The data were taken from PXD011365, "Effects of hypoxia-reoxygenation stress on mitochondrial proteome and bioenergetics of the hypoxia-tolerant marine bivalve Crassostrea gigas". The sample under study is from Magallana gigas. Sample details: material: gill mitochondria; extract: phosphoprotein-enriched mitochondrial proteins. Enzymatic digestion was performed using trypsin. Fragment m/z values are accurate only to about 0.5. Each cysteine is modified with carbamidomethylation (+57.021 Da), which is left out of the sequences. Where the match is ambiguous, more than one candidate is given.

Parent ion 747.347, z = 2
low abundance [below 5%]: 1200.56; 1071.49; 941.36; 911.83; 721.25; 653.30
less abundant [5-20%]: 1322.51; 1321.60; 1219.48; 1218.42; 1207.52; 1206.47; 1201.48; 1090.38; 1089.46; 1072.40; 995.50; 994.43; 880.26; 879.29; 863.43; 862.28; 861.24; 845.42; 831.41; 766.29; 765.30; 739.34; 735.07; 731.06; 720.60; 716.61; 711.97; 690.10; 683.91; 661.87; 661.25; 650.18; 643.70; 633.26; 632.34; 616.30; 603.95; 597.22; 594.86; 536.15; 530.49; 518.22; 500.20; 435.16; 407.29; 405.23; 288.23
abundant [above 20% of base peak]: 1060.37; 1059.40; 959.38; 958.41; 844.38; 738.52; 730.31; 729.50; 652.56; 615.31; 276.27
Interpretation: TADFTNDNPLETR
ID confidence: very high
Theoretical neutral mass: 1492.6794 Da
Share of listed intensity explained: 78%
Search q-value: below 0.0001
Order not fixed by the main ion series: T1-A2, P9-L10, T12-R13
Explained peaks:
p-H2O 2+ 738.52
y6 729.50
y5 615.31
y8 958.41
y9 1059.40
y7 844.38
y6 13C 730.31
y2 276.27
b8-NH3 862.28
y4 or b5-H2O 518.22
b11 1218.42
y11 2+ 661.25
y3 405.23
y5 13C 616.30
y7 13C 845.42
b7 765.30
b8 879.29
b5 536.15
b3 288.23
y9 2+ 530.49
b11 13C 1219.48
y4-H2O 500.20
y10 1206.47
b11-NH3 1201.48
y10 2+ 603.95
b6-NH3 633.26
y10-H2O 2+ 594.86
b4 435.16
y10 13C 1207.52
b8 13C 880.26
b8-H2O 861.24
b10 1089.46
y11 1321.60
b10-NH3 1072.40
a4 407.29
y11 13C 1322.51
b6 650.18
b6-H2O 632.34
b10 13C 1090.38
b8-NH3 13C 863.43
b7 13C 766.29
y5-H2O 597.22
b11-H2O 1200.56
b10-H2O 1071.49
y8-NH3 941.36